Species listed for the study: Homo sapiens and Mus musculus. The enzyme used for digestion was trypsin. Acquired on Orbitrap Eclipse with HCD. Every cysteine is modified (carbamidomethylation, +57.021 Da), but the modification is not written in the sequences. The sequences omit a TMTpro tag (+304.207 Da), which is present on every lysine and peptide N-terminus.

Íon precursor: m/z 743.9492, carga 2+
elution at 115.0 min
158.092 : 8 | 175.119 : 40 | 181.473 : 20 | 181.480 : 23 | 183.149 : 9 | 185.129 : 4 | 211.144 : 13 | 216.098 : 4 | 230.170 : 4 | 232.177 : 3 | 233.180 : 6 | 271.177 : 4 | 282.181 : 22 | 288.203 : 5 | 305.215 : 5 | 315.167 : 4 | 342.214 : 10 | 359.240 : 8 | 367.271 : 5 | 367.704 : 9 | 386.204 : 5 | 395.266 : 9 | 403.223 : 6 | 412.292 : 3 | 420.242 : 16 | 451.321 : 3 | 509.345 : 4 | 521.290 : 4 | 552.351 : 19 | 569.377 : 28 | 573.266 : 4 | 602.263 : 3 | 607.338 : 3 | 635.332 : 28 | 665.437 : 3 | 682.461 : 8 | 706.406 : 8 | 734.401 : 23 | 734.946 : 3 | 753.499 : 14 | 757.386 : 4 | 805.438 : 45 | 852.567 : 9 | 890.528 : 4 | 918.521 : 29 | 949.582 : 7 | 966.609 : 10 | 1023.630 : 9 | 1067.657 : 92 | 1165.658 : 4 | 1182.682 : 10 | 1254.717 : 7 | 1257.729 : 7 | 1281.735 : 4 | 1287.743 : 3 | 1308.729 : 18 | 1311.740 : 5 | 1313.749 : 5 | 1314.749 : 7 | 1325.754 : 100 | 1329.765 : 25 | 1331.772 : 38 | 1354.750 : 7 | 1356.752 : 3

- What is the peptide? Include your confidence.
  DTNVALPLALR [99%]

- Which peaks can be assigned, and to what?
  y1 = 175.119, y2 = 288.203, y3 = 359.240, y5 = 569.377, y6 = 682.461, y7 = 753.499, y8 = 852.567, y9 = 966.609, y10 = 1067.657, b1 = 420.242, b2 = 521.290, b3 = 635.332, b4 = 734.401, b5 = 805.438, b6 = 918.521, y1-NH3 = 158.092, y2-NH3 = 271.177, y3-NH3 = 342.214, y5-NH3 = 552.351, y6-NH3 = 665.437, y9-NH3 = 949.582, a3 = 607.338, a4 = 706.406, a6 = 890.528, parent-H2O(2+) = 734.946, internal-LP-CO = 183.149, internal-AL = 185.129, internal-LP = 211.144, internal-TN = 216.098, internal-ALP = 282.181, internal-TNV = 315.167, internal-TNVA = 386.204, internal-ALPL = 395.266, intact tag = 305.215

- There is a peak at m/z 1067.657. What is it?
  m/z 1067.657 represents y10, namely the last 10 residues (TNVALPLALR), charge 1+.